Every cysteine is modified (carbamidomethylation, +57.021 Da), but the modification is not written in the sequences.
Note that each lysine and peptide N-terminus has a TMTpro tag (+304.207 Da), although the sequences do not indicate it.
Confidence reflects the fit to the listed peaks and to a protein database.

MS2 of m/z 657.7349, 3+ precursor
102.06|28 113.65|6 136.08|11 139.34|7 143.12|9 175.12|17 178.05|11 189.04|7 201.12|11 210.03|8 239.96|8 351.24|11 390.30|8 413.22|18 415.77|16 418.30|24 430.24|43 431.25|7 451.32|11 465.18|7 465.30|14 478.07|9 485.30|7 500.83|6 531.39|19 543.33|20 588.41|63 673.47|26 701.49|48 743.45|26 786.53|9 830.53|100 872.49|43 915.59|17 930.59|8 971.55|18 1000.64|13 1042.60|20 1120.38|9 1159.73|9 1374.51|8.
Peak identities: 175.12: y1, 430.24: y4, 543.33: y5, 743.45: y7, 872.49: y8, 971.55: y9, 1042.60: y10, 418.30: b1, 531.39: b2, 588.41: b3, 701.49: b4, 830.53: b5, 1000.64: b7, 413.22: y4-NH3, 390.30: a1, 201.12: int. SL, 102.06: E immonium
Sequences that fit:
1. ILGIEVAVESLLPSAR [secure, 99%]
Modifications: only the fixed ones
Theoretical neutral mass: 1970.1737 Da
Protein: Junctional cadherin 5-associated protein (Jcad, Q5DTX6)
Protein's organism: Mus musculus
Measured neutral mass: 1970.183 Da
Residues the ladder does not order: S10-L11, P13-A15

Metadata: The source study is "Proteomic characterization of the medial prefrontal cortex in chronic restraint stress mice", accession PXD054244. Species: Mus musculus. Conditions of this sample: material: medial prefrontal cortex. Digestion enzyme: trypsin. Measurements were performed with Orbitrap Fusion Lumos as the instrument.